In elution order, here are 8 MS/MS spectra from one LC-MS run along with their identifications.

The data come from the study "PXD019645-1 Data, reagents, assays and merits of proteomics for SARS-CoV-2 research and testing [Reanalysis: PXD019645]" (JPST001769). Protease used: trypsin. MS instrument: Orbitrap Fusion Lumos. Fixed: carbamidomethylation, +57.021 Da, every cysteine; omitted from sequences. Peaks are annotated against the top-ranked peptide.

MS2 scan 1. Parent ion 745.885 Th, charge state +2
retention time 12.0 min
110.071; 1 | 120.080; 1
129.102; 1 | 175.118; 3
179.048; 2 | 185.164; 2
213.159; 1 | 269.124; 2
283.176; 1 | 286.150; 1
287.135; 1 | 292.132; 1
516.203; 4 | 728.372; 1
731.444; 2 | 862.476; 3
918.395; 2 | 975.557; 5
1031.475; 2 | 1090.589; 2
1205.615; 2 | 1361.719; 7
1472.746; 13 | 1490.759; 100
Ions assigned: y(1) +R 175.12, y(7) 731.44, y(8) +M 862.48, y(9) +L 975.56, y(10) +D 1090.59, y(11) +D 1205.62, y(12) +R 1361.72, b(2) +ER 286.15, b(4) +DD 516.20, b(8) 918.40, b(9) +L 1031.48, b(2)-NH3 269.12, precursor 1490.76
Best match: ERDDLMSALVSVR
Confidence: 0.99
Could also be: none close
Formula: C61H107N19O22S
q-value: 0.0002

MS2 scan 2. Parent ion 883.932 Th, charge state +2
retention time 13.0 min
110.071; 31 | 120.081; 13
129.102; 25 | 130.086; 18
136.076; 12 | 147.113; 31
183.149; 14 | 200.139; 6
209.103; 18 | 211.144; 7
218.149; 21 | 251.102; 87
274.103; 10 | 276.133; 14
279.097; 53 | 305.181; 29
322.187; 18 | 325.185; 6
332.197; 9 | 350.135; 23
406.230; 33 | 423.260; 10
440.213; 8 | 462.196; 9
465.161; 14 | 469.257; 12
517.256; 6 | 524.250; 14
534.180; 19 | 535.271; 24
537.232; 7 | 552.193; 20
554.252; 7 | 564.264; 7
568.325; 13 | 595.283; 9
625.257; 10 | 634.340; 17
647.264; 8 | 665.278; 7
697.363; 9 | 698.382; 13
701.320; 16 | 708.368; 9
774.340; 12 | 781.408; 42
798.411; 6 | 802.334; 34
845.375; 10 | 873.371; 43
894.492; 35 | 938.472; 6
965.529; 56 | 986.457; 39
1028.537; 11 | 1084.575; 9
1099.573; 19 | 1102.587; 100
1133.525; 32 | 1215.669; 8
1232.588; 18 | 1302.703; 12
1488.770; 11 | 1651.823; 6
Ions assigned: y(1) +K 147.11, y(2) +A 218.15, y(3) +S 305.18, y(4) +T 406.23, y(5) +E 535.27, y(6) +V 634.34, y(7) +F 781.41, y(8) +I 894.49, y(9) +A 965.53, y(10) +H 1102.59, y(11) +I 1215.67, y(12) +S 1302.70, y(14) +AD 1488.77, y(15) +Y 1651.82, b(2) +DY 279.10, b(3) +A 350.14, b(4) +D 465.16, b(5) +S 552.19, b(6) +I 665.28, b(7) +H 802.33, b(8) +A 873.37, b(9) +I 986.46, b(10) +F 1133.53, b(11) +V 1232.59, y(1)-H2O 129.10, y(1)-NH3 130.09, y(2)-H2O 200.14, y(5)-H2O 517.26, y(10)-H2O 1084.58, b(5)-H2O 534.18, b(6)-H2O 647.26, a(2) 251.10, a(7) 774.34, a(8) 845.38, int HA 209.10, int ADS 274.10, int IHA 322.19, int AIF 332.20, int HAIF 469.26, imm. H 110.07, imm. F 120.08, imm. Y 136.08
Best match: DYADSIHAIFVETSAK
Confidence: 0.99
Could also be: none close
Formula: C79H119N19O27
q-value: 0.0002

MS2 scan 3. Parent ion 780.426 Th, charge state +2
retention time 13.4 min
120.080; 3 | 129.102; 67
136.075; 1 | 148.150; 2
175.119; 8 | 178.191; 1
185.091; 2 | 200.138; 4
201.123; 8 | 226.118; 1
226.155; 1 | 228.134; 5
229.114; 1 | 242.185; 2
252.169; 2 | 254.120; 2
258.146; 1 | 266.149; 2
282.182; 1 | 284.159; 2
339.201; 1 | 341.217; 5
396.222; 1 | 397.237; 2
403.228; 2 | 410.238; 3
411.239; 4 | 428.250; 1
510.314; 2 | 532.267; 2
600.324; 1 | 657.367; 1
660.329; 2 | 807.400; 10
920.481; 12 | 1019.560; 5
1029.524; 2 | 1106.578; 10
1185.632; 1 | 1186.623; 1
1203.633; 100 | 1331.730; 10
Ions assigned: y(1) +R 175.12, y(3) +LD 403.23, y(4) +E 532.27, y(5) +Q 660.33, y(6) +F 807.40, y(7) +L 920.48, y(8) +V 1019.56, y(9) +S 1106.58, y(10) +P 1203.63, y(11) +K 1331.73, b(2) +DL 229.11, y(10)-H2O 1185.63, y(10)-NH3 1186.62, y(11)-H2O++ 657.37, b(3)-H2O 339.20, a(2) 201.12, int PS 185.09, int KP 226.16, int LK 242.19, int PSV-H2O 266.15, int PSV 284.16, imm. F 120.08
Best match: DLKPSVLFQELDR
Confidence: 0.99
Could also be: none close
Formula: C70H114N18O22
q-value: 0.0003

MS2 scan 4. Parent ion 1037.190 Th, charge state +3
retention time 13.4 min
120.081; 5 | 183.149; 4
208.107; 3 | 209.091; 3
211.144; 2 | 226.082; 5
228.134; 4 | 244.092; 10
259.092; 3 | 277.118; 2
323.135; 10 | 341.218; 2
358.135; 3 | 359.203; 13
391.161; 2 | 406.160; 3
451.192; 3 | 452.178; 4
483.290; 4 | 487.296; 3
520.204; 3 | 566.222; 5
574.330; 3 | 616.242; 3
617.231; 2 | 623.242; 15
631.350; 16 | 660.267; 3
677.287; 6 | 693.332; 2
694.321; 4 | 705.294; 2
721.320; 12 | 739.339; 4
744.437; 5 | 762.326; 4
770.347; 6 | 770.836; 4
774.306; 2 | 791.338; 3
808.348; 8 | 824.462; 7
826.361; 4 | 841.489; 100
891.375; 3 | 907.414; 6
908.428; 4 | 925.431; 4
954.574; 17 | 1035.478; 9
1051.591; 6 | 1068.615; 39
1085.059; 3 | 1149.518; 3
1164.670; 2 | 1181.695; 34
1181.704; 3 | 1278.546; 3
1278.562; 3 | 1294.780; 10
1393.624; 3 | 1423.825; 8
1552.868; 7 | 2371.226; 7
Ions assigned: y(3) +PSR 359.20, y(4) +K 487.30, y(5) +S 574.33, y(6) +G 631.35, y(7) +I 744.44, y(8) +P 841.49, y(9) +L 954.57, y(10) +N 1068.62, y(11) +I 1181.70, y(12) +I 1294.78, y(13) +E 1423.83, y(14) +E 1552.87, y(21) 2371.23, b(7) 739.34, b(8) +S 826.36, b(9) +V 925.43, y(8)-NH3 824.46, y(10)-NH3 1051.59, y(11)-NH3 1164.67, b(2)-H2O 208.11, b(2)-NH3 209.09, b(3)-NH3 323.14, b(4)-H2O 451.19, b(4)-NH3 452.18, b(5)-NH3 566.22, b(6)-NH3 623.24, b(7)-H2O 721.32, b(8)-H2O 808.35, b(10)-H2O 1035.48, b(11)-H2O 1149.52, b(12)-H2O 1278.56, int LP-CO 183.15, int LP 211.14, int NE-H2O 226.08, int VQ 228.13, int NE 244.09, int EE 259.09, int FE 277.12, int IIN 341.22, int NEN 358.14, int ENF 391.16, int FEE 406.16, int PIGSK 483.29, int ENFE 520.20, imm. F 120.08
Best match: QPNENGVSVQNENFEEIINLPIGSKPSR
Confidence: 0.99
Could also be: none close
Formula: C133H213N39O47
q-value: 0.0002

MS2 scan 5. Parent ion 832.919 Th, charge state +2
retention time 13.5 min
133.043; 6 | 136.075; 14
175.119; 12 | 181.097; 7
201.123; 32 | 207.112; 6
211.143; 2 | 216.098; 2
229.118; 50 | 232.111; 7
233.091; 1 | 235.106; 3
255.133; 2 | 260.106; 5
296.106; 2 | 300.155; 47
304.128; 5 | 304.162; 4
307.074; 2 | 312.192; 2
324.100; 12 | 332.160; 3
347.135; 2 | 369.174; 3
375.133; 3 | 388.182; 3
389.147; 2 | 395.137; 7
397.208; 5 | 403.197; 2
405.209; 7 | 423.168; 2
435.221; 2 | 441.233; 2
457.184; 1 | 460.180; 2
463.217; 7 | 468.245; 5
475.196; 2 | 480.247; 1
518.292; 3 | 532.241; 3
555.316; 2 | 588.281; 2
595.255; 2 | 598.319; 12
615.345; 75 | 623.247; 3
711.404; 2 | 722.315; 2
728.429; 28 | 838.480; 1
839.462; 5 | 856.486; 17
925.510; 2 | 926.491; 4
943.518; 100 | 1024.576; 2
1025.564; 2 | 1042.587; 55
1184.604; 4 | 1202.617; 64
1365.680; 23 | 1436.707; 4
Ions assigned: y(1) +R 175.12, y(2) +E 304.16, y(3) +T 405.21, y(4) +L 518.29, y(5) +P 615.35, y(6) +L 728.43, y(7) +Q 856.49, y(8) +S 943.52, y(9) +V 1042.59, y(10) +C 1202.62, y(11) +Y 1365.68, y(12) +A 1436.71, b(2) +DL 229.12, b(3) +A 300.16, b(4) +Y 463.22, b(5) +C 623.25, b(6) +V 722.32, y(3)-NH3 388.18, y(5)-NH3 598.32, y(6)-NH3 711.40, y(7)-H2O 838.48, y(7)-NH3 839.46, y(8)-H2O 925.51, y(8)-NH3 926.49, y(9)-H2O 1024.58, y(9)-NH3 1025.56, y(10)-H2O 1184.60, a(2) 201.12, a(4) 435.22, a(5) 595.26, int AY-CO 207.11, int LP 211.14, int SQ 216.10, int CV-CO 232.11, int AY 235.11, int CV 260.11, int YC-CO 296.11, int PLT 312.19, int YC 324.10, int CVS 347.14, int AYC 395.14, int YCV 423.17, int PLTE 441.23, int CVSQ 475.20, imm. C(cam) 133.04, imm. Y 136.08
Best match: DLAYCVSQLPLTER
Confidence: 0.99
Could also be: none close
Formula: C72H117N19O24S
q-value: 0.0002

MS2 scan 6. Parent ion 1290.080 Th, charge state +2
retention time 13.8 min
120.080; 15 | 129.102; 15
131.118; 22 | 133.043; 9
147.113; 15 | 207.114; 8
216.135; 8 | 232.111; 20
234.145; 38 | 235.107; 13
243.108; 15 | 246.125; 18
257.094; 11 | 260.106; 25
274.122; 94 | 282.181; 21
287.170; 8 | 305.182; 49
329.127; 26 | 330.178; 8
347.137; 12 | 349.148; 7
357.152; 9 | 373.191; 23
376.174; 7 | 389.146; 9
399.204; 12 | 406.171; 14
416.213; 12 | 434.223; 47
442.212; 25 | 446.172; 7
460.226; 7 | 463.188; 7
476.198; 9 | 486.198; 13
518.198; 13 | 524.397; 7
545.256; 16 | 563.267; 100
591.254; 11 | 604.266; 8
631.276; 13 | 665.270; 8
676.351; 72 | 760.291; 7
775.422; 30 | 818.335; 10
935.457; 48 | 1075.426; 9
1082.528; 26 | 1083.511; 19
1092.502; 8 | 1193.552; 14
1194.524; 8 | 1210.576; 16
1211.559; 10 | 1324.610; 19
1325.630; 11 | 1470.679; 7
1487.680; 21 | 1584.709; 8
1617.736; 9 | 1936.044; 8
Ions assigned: y(1) +K 147.11, y(2) +S 234.15, y(3) +A 305.18, y(4) +E 434.22, y(5) +E 563.27, y(6) +I 676.35, y(7) +V 775.42, y(8) +C 935.46, y(9) +F 1082.53, y(10) +Q 1210.58, y(11) +N 1324.61, y(12) +Y 1487.68, b(2) +LC 274.12, b(3) +V 373.19, b(4) +S 460.23, y(1)-H2O 129.10, y(2)-H2O 216.14, y(3)-H2O 287.17, y(4)-H2O 416.21, y(5)-H2O 545.26, y(10)-NH3 1193.55, b(4)-H2O 442.21, a(2) 246.13, int SF-CO 207.11, int CV-CO 232.11, int SF 235.11, int NQ 243.11, int CV 260.11, int CVS-H2O 329.13, int CVS 347.14, int SFN 349.15, int NNQ 357.15, int YNQ 406.17, imm. F 120.08, imm. C(cam) 133.04
Best match: LCVSFNNQEYNQFCVIEEASK
Confidence: 0.99
Could also be: none close
Formula: C111H167N29O38S2
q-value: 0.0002

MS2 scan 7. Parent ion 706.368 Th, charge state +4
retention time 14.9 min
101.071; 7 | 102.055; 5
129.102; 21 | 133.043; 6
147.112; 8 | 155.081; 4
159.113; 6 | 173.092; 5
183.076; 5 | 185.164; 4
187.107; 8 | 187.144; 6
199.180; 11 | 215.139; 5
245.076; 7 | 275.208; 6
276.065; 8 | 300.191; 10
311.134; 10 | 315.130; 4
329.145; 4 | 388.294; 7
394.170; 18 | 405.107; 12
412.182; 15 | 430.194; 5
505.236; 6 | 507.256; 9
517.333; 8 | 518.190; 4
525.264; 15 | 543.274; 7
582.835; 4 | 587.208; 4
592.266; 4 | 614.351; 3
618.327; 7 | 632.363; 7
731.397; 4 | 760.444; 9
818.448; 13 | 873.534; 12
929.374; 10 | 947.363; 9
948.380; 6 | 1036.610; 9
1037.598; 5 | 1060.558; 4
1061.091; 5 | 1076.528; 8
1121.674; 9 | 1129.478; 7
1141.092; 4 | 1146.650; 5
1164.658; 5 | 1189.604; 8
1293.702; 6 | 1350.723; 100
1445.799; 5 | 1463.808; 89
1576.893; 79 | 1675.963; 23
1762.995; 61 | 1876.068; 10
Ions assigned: y(1) +K 147.11, y(2) +K 275.21, y(3) +L 388.29, y(4) +E 517.33, y(5) +D 632.36, y(6) +K 760.44, y(7) +L 873.53, y(8) +Y 1036.61, y(9) +Q 1164.66, y(9)++ 582.84, y(10) +E 1293.70, y(11) +G 1350.72, y(12) +I 1463.81, y(13) +L 1576.89, y(14) +V 1675.96, y(15) +S 1763.00, y(16) +L 1876.07, y(18)++ +DE 1060.56, b(3) +EAQ 329.15, b(4) +T 430.19, b(5) +L 543.27, b(8) +CDE 947.36, y(1)-H2O 129.10, y(5)-H2O 614.35, y(9)-H2O 1146.65, y(12)-H2O 1445.80, b(2)-H2O 183.08, b(3)-H2O 311.13, b(4)-H2O 412.18, b(5)-H2O 525.26, b(8)-H2O 929.37, b(10)-H2O 1129.48, a(1) 102.06, a(2) 173.09, int SV-CO 159.11, int SV 187.11, int TL-CO 187.14, int TL 215.14, int DE 245.08, int CD 276.07, int LSV 300.19, int GEQ 315.13, int CDE 405.11, int LCDE 518.19, imm. Q 101.07, imm. C(cam) 133.04
Best match: EAQTLCDELSVLIGEQYLKDELKK
Confidence: 0.99
Could also be: none close
Formula: C123H204N30O43S
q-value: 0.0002

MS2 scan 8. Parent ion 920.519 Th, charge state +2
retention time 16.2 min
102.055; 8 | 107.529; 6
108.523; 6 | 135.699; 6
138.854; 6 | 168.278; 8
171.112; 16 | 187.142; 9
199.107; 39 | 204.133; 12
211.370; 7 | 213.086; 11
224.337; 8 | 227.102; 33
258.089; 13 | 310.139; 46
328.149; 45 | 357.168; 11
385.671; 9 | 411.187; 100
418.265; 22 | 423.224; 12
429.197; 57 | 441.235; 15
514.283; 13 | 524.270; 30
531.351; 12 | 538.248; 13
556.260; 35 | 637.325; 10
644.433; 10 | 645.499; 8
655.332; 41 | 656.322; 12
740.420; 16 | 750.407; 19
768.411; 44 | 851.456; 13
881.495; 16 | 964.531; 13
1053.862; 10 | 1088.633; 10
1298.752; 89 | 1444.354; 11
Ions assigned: y(2) +GK 204.13, y(4) +TL 418.27, y(5) +I 531.35, y(6) +L 644.43, y(12) 1298.75, b(2) +TP 199.11, b(3) +E 328.15, b(4) +T 429.20, b(3)-H2O 310.14, b(4)-H2O 411.19, b(5)-H2O 524.27, a(2) 171.11, int PE 227.10, int PETI 441.24, int PLTED 556.26, int PLTEDV 655.33, imm. E 102.06
Best match: TPETIPLTEDVLITLGK
Confidence: 0.99
Could also be: none close
Formula: C83H142N18O28
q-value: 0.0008